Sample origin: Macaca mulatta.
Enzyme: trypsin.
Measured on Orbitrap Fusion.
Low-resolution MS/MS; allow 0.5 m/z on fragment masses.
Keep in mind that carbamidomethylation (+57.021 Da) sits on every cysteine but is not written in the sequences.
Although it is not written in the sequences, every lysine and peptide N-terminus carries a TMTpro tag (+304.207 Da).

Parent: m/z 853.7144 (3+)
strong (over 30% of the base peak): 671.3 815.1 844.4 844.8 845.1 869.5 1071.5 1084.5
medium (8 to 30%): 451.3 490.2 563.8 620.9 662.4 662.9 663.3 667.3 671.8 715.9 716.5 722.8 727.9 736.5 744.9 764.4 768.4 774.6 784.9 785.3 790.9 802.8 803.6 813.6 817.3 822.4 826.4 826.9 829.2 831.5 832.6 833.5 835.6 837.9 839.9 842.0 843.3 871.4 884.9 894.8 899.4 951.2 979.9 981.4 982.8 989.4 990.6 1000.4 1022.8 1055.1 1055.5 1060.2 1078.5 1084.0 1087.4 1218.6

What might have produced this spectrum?
1. HSFTMAM(+15.99)NTFGDMTSEEFR, 0.95

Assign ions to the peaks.
* 451.3 = y3
* 667.3 = y5
* 768.4 = y6
* 899.4 = y7
* 1071.5 = y9
* 1218.6 = y10
* 790.9 = y13^2
* 826.4 = y14^2
* 490.2 = b6^2
* 563.8 = b7^2
* 620.9 = b8^2
* 671.3 = b9^2
* 744.9 = b10^2
* 1055.1 = b16^2

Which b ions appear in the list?
b6, b7, b8, b9, b10 and b16.

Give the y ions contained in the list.
y3, y5, y6, y7, y9, y10, y13 and y14.

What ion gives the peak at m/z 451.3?
For m/z 451.3, the assignment is y3: the last 3 residues (EFR), charge 1+.

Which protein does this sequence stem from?
Cathepsin L1 preproprotein (CTSL1, H9EX37), residues 71 to 89; number of other genes with the same peptide: 2.